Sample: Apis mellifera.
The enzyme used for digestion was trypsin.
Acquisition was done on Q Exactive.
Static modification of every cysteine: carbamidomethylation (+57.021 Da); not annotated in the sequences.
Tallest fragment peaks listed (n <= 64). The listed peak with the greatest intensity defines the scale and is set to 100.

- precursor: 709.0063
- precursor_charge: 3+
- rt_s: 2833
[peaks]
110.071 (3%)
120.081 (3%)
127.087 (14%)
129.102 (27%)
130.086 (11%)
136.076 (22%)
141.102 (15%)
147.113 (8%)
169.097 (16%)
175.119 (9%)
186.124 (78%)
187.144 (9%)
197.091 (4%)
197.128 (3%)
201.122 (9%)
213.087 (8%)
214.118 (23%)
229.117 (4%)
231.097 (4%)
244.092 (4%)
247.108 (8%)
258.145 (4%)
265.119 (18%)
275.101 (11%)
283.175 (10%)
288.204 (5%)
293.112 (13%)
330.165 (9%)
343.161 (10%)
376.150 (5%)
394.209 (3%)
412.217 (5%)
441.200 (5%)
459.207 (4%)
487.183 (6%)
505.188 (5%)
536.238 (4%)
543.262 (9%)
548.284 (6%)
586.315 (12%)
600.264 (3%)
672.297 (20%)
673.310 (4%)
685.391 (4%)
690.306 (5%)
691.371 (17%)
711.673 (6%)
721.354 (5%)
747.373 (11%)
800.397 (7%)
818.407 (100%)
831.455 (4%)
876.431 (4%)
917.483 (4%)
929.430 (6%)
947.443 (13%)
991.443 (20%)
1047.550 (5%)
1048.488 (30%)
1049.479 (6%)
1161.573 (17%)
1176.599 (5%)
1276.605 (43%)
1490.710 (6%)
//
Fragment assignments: 147.113 y1 +K, 536.238 y4 +EME, 721.354 y6 +GK, 818.407 y7 +P, 947.443 y8 +E, 1048.488 y9 +T, 1161.573 y10 +I, 1276.605 y11 +D, 214.118 b2 +NV, 343.161 b3 +E, 129.102 y1-H2O, 130.086 y1-NH3, 258.145 y2-H2O, 800.397 y7-H2O, 929.430 y8-H2O, 197.091 b2-NH3, 186.124 a2, 201.122 int VE-CO, 213.087 int ET-H2O, 229.117 int VE, 231.097 int ET, 265.119 int EY-CO, 275.101 int EY-H2O, 283.175 int PGK, 293.112 int EY, 330.165 int TID, 412.217 int EPGK, 459.207 int ETID, 543.262 int PGKEM, 672.297 int PGKEME, 136.076 Y immonium
Sequence: NVEYETIDITEPGKEMEK - confident
PTMs: none | Theoretical neutral mass: 2123.9933 Da | Precursor mass error: +1.8 ppm | Bond coverage: 10 of 17 | Organism: Apis mellifera | Precursor neutral mass: 2123.997 Da